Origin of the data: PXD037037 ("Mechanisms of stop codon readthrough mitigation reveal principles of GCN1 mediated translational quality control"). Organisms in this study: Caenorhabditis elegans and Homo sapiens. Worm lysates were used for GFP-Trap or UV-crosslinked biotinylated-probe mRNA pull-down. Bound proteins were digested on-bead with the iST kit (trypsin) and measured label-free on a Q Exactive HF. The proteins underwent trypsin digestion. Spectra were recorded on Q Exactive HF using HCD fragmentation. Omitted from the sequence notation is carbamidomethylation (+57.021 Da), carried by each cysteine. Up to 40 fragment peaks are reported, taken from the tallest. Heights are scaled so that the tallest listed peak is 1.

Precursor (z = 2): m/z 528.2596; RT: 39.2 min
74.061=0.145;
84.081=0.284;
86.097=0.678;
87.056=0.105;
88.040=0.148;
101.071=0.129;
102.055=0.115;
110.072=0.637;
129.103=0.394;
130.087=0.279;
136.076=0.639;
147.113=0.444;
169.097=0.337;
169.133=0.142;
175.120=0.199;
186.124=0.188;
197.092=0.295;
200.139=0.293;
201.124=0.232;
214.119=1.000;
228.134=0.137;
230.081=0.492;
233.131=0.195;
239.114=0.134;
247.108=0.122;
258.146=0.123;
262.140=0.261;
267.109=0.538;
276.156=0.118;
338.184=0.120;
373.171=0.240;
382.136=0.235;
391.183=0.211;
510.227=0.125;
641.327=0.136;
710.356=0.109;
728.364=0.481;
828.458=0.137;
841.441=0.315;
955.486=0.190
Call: YM(+15.99)QVLEEK - fairly confident
Modified residues: oxidation on M2
Monoisotopic mass: 1054.5005 Da
Precursor error: +3.9 ppm
Matched intensity: 30%
Bonds covered: 2 of 7
Protein's organism: Caenorhabditis elegans
Observed mass: 1054.505 Da
Order not fixed by the main ion series: Y1-E6
Fragment ions:
84.08 immonium K-NH3
86.10 immonium L/I
101.07 immonium Q
102.06 immonium E
129.10 y1-H2O
130.09 y1-NH3
136.08 immonium Y
147.11 y1
247.11 b2-CH4SO
258.15 y2-H2O
276.16 y2
Likely co-fragmented peptide: VNLSIHEDK/2 at m/z 527.78, with b2 214.12, y2 262.14, y3 391.18, y5 641.33, y7 841.44, y8 955.49